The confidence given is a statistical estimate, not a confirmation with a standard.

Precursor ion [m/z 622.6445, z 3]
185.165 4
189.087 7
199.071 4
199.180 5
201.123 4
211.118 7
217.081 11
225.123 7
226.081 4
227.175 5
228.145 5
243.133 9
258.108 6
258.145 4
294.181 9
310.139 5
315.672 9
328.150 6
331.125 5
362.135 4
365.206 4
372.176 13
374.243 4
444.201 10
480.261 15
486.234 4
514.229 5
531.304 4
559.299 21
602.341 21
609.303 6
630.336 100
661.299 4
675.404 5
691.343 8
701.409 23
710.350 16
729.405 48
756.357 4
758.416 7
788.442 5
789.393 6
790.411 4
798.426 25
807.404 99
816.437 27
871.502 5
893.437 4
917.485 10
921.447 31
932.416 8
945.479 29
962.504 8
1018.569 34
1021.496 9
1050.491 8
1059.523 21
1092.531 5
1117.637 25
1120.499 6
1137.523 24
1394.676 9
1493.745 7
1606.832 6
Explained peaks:
internal SE-CO	189.09
internal SE-H2O	199.07
b_2-NH3	211.12
internal SE	217.08
b_2	228.15
internal AVS	258.15
y_2	294.18
internal PTE-H2O	310.14
b_6 2+	315.67
internal PTE	328.15
internal SEN	331.13
b_7 2+	365.21
y_3	480.26
internal PTEW	514.23
a_5	531.30
b_5	559.30
a_6	602.34
y_4	609.30
b_6	630.34
internal PTEWF	661.30
a_7	701.41
y_5	710.35
b_7	729.41
a_8	788.44
y_6-H2O	789.39
b_8-H2O	798.43
y_6	807.40
b_8	816.44
a_9	917.49
y_7	921.45
b_9	945.48
y_8	1050.49
b_10	1059.52
y_9-NH3	1120.50
y_9	1137.52
Putative peptide: ARPSFAVSENPTEWFK - 99%
Theoretical neutral mass: 1864.9108 Da | Bond coverage: 11 of 15 | Neutral mass: 1864.912 Da | Order not fixed by the main ion series: A1-R2, P3-F5, F15-K16

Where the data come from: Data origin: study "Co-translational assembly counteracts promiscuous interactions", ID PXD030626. Sample species: Saccharomyces cerevisiae. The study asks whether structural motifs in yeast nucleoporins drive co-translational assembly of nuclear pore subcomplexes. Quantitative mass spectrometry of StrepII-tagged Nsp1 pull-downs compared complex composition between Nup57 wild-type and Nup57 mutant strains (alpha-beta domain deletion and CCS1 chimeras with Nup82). The sample: material: affinity pull-down eluate. The protease here was trypsin. Source instrument: Orbitrap Fusion Lumos. Fragment peaks have been charge-reduced to 1+ wherever their charge could be determined.